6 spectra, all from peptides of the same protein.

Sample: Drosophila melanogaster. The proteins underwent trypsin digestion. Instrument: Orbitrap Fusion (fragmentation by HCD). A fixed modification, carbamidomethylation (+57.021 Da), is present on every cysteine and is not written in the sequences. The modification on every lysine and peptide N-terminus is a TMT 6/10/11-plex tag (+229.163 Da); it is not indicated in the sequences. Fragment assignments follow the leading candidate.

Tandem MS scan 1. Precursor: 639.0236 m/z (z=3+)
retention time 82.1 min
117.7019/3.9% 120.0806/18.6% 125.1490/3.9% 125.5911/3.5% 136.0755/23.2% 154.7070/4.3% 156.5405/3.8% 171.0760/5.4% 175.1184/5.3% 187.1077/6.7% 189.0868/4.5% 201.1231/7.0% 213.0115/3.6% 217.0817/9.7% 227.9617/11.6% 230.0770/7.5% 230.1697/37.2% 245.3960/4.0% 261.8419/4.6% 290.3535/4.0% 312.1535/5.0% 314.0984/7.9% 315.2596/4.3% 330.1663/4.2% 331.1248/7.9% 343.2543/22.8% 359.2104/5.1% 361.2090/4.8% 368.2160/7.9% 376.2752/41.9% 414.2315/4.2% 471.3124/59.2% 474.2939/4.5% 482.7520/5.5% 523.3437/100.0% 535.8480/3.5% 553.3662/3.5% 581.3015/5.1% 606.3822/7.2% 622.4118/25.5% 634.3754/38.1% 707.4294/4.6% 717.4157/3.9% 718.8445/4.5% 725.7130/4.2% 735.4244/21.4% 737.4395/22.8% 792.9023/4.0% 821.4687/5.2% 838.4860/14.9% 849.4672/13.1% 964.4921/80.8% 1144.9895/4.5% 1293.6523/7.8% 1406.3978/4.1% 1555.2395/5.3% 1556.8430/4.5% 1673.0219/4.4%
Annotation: 376.2752 y1; 523.3437 y2; 622.4118 y3; 737.4395 y4; 838.4860 y5; 343.2543 b1; 471.3124 b2; 634.3754 b3; 735.4244 b4; 849.4672 b5; 964.4921 b6; 1293.6523 b9; 717.4157 b4-H2O; 315.2596 a1; 606.3822 a3; 707.4294 a4; 821.4687 a5; 189.0868 internal-TD-CO; 217.0817 internal-TD; 230.0770 internal-ND; 312.1535 internal-DLT-H2O; 330.1663 internal-DLT; 331.1248 internal-TND; 120.0806 imm(F); 136.0755 imm(Y); 230.1697 intact tag
Putative IDs:
1. LQYTNDLTDVFK: 0.99

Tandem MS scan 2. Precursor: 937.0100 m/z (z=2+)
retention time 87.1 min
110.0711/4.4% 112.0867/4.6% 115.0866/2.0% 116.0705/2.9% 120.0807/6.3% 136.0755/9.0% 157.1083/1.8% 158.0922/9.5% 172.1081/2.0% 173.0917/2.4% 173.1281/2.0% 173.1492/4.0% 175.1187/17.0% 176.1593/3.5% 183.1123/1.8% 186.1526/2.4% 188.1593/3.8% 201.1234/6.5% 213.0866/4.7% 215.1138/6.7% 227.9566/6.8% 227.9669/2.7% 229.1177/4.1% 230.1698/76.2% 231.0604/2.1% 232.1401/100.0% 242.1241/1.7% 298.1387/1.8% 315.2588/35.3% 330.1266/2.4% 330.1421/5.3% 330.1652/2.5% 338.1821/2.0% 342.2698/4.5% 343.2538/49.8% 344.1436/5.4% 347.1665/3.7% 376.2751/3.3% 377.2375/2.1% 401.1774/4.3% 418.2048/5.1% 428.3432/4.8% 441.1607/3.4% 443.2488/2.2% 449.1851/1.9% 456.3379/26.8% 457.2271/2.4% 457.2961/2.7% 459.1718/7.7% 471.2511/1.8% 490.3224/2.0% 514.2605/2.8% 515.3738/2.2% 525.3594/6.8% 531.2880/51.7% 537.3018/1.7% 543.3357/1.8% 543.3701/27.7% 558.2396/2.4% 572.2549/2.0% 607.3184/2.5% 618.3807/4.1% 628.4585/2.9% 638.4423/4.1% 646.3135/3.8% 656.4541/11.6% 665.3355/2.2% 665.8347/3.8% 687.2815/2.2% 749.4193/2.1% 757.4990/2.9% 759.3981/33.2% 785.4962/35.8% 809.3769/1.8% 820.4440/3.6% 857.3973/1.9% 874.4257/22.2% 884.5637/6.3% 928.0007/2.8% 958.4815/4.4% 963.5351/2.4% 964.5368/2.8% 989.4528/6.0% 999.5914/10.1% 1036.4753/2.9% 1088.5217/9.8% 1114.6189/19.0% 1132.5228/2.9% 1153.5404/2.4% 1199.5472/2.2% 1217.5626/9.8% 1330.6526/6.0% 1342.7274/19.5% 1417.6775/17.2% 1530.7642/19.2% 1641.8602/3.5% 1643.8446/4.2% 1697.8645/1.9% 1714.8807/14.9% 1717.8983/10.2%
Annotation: 175.1187 y1; 232.1401 y2; 347.1665 y3; 418.2048 y4; 531.2880 y5; 646.3135 y6; 759.3981 y7; 874.4257 y8; 989.4528 y9; 1088.5217 y10; 1217.5626 y11; 1330.6526 y12; 1417.6775 y13; 1530.7642 y14; 343.2538 b1; 456.3379 b2; 543.3701 b3; 656.4541 b4; 785.4962 b5; 884.5637 b6; 999.5914 b7; 1114.6189 b8; 1342.7274 b10; 157.1083 y1-H2O; 158.0922 y1-NH3; 215.1138 y2-NH3; 330.1421 y3-NH3; 401.1774 y4-NH3; 514.2605 y5-NH3; 857.3973 y8-NH3; 1199.5472 y11-H2O; 525.3594 b3-H2O; 638.4423 b4-H2O; 315.2588 a1; 428.3432 a2; 515.3738 a3; 628.4585 a4; 757.4990 a5; 928.0007 p-H2O(2+); 173.1281 internal-IS-CO; 183.1123 internal-IS-H2O; 201.1234 internal-IS; 229.1177 internal-EV; 231.0604 internal-DD; 330.1266 internal-VDD; 330.1652 internal-SIE; 344.1436 internal-EVD; 443.2488 internal-ISIE; 457.2271 internal-IEVD; 459.1718 internal-EVDD; 112.0867 imm(R-NH3); 230.1698 intact tag
Putative IDs:
1. IISIEVDDLDIADGR: 0.99

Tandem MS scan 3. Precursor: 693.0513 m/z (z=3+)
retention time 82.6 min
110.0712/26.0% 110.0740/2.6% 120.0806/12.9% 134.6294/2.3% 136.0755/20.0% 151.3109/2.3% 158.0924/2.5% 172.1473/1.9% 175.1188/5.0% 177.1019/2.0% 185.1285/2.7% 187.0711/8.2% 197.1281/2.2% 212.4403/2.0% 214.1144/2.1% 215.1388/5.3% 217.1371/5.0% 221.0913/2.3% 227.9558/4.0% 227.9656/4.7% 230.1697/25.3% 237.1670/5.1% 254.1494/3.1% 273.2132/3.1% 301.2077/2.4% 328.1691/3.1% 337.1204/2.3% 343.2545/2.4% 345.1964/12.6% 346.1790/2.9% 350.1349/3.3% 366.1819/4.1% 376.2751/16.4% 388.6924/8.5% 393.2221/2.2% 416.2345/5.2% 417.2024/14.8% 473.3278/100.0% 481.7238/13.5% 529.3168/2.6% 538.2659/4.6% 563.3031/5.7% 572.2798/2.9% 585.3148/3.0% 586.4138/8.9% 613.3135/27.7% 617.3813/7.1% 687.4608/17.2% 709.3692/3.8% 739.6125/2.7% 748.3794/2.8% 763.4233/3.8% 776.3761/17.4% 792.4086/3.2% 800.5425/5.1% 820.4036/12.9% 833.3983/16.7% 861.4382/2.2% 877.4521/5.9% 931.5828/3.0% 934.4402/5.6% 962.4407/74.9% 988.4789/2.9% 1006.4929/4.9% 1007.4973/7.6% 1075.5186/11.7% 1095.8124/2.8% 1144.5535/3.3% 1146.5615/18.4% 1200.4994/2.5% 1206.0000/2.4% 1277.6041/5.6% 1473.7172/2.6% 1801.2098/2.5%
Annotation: 376.2751 y1; 473.3278 y2; 237.1670 y2(2+); 586.4138 y3; 687.4608 y4; 800.5425 y5; 931.5828 y6; 345.1964 b1; 613.3135 b4; 776.3761 b5; 833.3983 b6; 962.4407 b7; 1075.5186 b8; 1146.5615 b9; 1277.6041 b10; 1473.7172 b12-H2O; 585.3148 a4; 748.3794 a5; 934.4402 a7; 185.1285 internal-LA; 187.0711 internal-GE; 197.1281 internal-IT-H2O; 215.1388 internal-IT; 221.0913 internal-YG; 328.1691 internal-MIT-H2O; 346.1790 internal-MIT; 350.1349 internal-YGE; 136.0755 imm(Y); 230.1697 intact tag
Putative IDs:
1. DPGNYGELAMITLPK: 0.99

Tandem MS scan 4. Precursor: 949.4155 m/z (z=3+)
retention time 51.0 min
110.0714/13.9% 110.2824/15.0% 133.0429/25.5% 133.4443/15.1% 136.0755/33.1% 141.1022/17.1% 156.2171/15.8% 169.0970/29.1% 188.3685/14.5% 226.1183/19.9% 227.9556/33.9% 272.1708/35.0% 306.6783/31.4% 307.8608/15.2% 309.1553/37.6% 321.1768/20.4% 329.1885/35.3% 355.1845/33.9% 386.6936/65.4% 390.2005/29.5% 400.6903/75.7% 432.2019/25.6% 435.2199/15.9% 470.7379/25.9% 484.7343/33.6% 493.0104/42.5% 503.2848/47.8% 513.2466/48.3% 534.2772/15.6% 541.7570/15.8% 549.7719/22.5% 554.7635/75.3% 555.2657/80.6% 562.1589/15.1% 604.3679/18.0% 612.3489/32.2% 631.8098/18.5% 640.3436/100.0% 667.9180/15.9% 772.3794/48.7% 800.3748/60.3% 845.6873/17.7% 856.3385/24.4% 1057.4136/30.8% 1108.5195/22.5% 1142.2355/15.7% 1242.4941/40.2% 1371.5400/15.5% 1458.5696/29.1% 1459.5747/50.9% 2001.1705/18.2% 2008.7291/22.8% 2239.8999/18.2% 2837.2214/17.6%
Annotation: 272.1708 y2; 432.2019 y3; 856.3385 y6; 1057.4136 y8; 1242.4941 y10; 1371.5400 y11; 1458.5696 y12; 390.2005 b1; 503.2848 b2; 640.3436 b3; 800.3748 b4; 400.6903 b4(2+); 484.7343 b6(2+); 513.2466 b7(2+); 1108.5195 b8-H2O; 554.7635 b8-H2O(2+); 612.3489 a3; 772.3794 a4; 141.1022 internal-PA-CO; 169.0970 internal-PA; 226.1183 internal-PAG; 110.0714 imm(H); 133.0429 imm(C(cam)); 136.0755 imm(Y); 555.2657 b8-H2O(2+) 13C; 1459.5747 y12 13C
Putative IDs:
1. CLHCPAGTYVSEGQNSCTYCPR: 0.99

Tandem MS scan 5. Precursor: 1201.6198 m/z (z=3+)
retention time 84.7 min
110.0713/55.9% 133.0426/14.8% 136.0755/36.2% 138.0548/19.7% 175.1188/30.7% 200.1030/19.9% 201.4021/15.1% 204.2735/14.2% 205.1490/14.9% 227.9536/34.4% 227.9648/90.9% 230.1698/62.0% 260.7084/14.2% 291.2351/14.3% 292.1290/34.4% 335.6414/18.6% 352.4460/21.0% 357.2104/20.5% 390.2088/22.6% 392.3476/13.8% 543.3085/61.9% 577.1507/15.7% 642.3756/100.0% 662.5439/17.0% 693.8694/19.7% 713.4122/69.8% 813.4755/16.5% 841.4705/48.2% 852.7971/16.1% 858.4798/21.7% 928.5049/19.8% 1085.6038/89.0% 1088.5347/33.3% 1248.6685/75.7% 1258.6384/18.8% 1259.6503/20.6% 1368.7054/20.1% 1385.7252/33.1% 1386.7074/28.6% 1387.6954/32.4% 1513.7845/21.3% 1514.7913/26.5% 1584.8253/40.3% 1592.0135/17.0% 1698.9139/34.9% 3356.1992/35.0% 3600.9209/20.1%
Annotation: 175.1188 y1; 390.2088 y3; 858.4798 y7; 1085.6038 y10; 1248.6685 y11; 1385.7252 y12; 1513.7845 y13; 1584.8253 y14; 543.3085 b4; 642.3756 b5; 713.4122 b6; 841.4705 b7; 928.5049 b8; 1088.5347 b9; 1258.6384 b11; 1386.7074 b12; 813.4755 a7; 200.1030 internal-AQ; 292.1290 internal-QY; 110.0713 imm(H); 133.0426 imm(C(cam)); 136.0755 imm(Y); 230.1698 intact tag; 1259.6503 b11 13C; 1514.7913 y13 13C
Putative IDs:
1. ANGAVAQSCLGQYQEVLAQHYGGLNQLLSQR: 0.99

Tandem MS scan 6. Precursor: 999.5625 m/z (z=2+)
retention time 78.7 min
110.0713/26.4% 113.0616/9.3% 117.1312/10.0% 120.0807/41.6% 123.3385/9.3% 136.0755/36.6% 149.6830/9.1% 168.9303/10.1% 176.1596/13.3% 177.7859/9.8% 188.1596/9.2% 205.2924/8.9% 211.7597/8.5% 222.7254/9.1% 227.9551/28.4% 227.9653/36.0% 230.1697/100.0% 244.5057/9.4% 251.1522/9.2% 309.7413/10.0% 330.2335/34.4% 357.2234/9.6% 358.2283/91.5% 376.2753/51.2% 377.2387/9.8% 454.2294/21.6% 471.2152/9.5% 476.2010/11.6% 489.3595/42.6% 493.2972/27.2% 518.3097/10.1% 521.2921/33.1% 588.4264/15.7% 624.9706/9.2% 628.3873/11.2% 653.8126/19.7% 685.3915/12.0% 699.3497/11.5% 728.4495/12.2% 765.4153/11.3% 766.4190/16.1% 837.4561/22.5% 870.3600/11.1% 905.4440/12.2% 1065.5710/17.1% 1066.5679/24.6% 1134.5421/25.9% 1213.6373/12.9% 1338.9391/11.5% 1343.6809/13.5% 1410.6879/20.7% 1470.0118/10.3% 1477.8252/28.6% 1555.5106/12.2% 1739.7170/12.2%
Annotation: 376.2753 y1; 489.3595 y2; 588.4264 y3; 1477.8252 y11; 358.2283 b1; 521.2921 b2; 1134.5421 b8; 1410.6879 b10; 330.2335 a1; 493.2972 a2; 454.2294 internal-PGGLE; 136.0755 imm(Y); 230.1697 intact tag
Putative IDs:
1. QYPGGLECLYVIK: 0.99

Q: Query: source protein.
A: Uninflatable, isoform C (uif, E1JHA6).